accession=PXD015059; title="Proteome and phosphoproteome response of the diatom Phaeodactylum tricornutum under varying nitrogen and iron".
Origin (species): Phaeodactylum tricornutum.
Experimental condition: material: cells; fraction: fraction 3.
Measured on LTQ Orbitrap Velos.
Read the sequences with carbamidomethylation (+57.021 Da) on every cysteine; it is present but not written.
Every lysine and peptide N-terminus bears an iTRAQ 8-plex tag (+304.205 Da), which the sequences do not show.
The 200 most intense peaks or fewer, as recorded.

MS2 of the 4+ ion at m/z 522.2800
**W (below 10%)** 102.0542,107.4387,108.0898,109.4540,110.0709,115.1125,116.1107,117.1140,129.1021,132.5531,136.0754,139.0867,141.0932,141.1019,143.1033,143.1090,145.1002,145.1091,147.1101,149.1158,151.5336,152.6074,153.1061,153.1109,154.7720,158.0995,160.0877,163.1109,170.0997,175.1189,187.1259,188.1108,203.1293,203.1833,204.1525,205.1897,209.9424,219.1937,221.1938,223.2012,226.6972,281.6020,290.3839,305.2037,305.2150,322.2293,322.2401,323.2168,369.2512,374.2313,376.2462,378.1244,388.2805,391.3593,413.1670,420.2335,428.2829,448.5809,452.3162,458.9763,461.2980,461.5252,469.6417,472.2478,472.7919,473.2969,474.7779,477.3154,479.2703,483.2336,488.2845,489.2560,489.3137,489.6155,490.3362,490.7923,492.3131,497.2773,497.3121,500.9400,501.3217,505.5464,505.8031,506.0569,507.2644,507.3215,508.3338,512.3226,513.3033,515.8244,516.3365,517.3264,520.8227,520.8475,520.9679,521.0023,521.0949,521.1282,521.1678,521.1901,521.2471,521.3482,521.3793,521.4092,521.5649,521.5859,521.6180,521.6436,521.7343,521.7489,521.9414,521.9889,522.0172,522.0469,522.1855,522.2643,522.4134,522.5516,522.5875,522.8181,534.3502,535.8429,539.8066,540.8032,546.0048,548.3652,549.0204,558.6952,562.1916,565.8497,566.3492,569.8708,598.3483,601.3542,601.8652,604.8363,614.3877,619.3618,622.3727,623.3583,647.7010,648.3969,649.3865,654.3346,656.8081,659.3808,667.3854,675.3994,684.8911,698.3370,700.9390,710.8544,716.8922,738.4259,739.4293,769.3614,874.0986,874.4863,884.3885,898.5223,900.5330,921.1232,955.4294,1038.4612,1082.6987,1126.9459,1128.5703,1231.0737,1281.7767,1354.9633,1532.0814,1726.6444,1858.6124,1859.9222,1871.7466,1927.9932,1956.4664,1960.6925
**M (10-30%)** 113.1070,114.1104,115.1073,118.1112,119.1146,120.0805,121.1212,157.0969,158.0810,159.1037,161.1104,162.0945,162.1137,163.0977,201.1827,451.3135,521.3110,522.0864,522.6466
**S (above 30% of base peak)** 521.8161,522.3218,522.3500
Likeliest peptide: DSFDDATKM(+15.99)K (0.99)
Modified residues: oxidation on M9; Molecular formula: C69[13C]21H148N21[15N]3O29S; Calculated mass: 2085.1180 Da; Intensity explained: 19%; Cleavages seen: 9 of 9
Ion assignments:
reporter 113.1070
reporter 114.1104
reporter 115.1073
reporter 115.1125
reporter 116.1107
reporter 117.1140
reporter 118.1112
reporter 119.1146
reporter 121.1212
tag ion 305.2150
b1 420.2335
y1 451.3135
y1 M+1 452.3162
a2 479.2703
b2-H2O 489.2560
b2 507.2644
y3 2+ 515.8244
y2-CH4SO 534.3502
y4 2+ 566.3492
y5-CH4SO 2+ 569.8708
y2 598.3483
y5 2+ 601.8652
b3 654.3346
y6 2+ 659.3808
y7-CH4SO 2+ 684.8911
y7 2+ 716.8922
b4 769.3614
b5 884.3885
b6 955.4294
b7-H2O 1038.4612